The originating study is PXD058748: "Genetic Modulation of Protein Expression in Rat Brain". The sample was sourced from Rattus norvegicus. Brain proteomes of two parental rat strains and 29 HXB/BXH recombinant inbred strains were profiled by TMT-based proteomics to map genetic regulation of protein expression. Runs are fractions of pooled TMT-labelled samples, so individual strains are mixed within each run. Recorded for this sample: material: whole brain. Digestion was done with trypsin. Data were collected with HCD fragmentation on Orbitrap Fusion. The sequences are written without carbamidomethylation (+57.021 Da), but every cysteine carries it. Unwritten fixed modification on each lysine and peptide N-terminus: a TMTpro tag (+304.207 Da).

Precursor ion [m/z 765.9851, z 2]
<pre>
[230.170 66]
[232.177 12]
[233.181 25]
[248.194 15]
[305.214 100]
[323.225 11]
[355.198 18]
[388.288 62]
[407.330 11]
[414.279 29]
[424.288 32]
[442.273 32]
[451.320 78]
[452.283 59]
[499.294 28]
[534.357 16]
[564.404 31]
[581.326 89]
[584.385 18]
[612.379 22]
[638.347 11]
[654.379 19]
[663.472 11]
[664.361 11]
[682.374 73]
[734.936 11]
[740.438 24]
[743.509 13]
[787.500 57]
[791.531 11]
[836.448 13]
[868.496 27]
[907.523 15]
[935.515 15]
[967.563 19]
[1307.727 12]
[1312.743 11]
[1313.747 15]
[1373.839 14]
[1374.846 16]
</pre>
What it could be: {"HGIQQVLK": "99%"}
PTMs: only the fixed ones | Formula: C57[13C]14H121N15[15N]4O17 | Monoisotopic mass: 1529.9539 Da | Precursor error: +1.1 ppm | Explained intensity: 37% | Backbone bonds with an ion: 7 of 7 | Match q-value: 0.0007 | Stretches of unproven order: none
Fragment assignments: y1 (451.320), y2 (564.404), y3 (663.472), y4 (791.531), b1 (442.273), b2 (499.294), b3 (612.379), b4 (740.438), b5 (868.496), b6 (967.563), a1 (414.279), a3 (584.385), intact tag (305.214)